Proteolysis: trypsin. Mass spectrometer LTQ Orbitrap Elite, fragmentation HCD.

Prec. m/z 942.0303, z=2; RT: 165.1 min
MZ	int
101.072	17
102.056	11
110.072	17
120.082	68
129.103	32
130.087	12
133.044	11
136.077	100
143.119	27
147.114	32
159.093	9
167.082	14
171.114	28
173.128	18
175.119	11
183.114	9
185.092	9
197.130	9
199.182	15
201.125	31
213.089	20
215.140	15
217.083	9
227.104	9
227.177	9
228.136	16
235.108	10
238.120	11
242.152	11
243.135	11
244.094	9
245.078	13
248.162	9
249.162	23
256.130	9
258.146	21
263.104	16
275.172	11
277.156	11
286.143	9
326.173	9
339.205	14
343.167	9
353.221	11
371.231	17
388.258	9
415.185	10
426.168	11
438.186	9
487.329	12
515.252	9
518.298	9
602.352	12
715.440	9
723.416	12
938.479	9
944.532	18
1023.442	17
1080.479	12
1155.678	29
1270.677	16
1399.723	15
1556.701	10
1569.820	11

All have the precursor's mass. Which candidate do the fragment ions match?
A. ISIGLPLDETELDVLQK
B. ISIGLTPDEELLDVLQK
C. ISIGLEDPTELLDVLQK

C (ISIGLEDPTELLDVLQK).

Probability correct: 99%
Fragment matches: [(147.114, "y1"), (275.172, "y2"), (388.258, "y3"), (487.329, "y4"), (602.352, "y5"), (715.440, "y6"), (1155.678, "y10"), (1270.677, "y11"), (1399.723, "y12"), (1569.820, "y14"), (201.125, "b2"), (371.231, "b4"), (129.103, "y1-H2O"), (130.087, "y1-NH3"), (258.146, "y2-NH3"), (183.114, "b2-H2O"), (353.221, "b4-H2O"), (173.128, "a2"), (415.185, "internal GLED"), (101.072, "imm Q"), (102.056, "imm E")]